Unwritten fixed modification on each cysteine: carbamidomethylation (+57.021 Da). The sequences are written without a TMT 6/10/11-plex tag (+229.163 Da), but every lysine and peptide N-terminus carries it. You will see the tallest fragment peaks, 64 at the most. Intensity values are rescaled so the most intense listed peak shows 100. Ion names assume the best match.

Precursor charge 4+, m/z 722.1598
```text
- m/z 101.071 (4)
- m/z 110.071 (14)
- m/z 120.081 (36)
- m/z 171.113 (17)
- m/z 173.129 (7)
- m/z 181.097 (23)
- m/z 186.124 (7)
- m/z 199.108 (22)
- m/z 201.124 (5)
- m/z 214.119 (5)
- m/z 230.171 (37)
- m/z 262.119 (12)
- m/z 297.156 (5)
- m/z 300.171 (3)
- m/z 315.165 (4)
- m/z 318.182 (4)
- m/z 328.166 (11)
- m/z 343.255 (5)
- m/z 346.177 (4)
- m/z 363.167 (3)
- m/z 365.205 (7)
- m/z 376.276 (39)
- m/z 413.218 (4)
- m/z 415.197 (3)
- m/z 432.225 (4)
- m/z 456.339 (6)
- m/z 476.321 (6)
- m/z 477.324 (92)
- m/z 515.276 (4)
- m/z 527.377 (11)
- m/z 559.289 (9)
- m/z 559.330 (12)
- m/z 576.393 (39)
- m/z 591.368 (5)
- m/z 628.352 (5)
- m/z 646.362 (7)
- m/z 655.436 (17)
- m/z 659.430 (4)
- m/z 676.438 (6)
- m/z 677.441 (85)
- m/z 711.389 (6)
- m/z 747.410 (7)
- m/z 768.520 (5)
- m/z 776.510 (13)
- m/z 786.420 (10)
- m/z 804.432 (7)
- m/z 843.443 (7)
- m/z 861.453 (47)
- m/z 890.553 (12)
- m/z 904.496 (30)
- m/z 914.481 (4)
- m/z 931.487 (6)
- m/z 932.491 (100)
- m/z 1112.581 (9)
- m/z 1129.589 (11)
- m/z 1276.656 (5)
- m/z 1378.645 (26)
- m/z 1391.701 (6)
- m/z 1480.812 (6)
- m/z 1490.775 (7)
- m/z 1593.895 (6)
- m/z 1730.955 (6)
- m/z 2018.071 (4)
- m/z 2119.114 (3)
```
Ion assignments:
y1 +K	376.276
y2 +T	477.324
y3 +N	591.368
b1 +I	343.255
b2 +L	456.339
b3 +A	527.377
b4 +Q	655.436
b5 +I	768.520
Q immonium	101.071
H immonium	110.071
cleaved tag	230.171
Peptide: ILAQITGTEHLKESEADNTK - 0.90
Formula: C117[13C]12H216N29[15N]3O41 | Calculated mass: 2884.6114 Da | Precursor error: -0.5 ppm | Bond coverage: 8 of 19 | Protein: PDZ and LIM domain protein 5 (PDLIM5, Q96HC4) | Organism: Homo sapiens | Neutral mass: 2884.610 Da | Order not shown by the fragments: T6-D17

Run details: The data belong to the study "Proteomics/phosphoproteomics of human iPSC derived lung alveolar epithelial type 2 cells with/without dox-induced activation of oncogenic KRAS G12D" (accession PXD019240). The sample analysed here came from Homo sapiens. Conditions of this sample: strain: iPSC line with NKX2-1 GFP and SFTPC tdTomato reporters; material: iPSC-derived alveolar epithelial type 2 cells; genotype: doxycycline-inducible KRAS G12D in AAVS1; extract: whole proteome; tmt mix: doxycycline vs vehicle. The proteins were cleaved with trypsin. Mass spectrometer used: Q Exactive HF-X. Note that fragments of known charge are reported as if singly charged.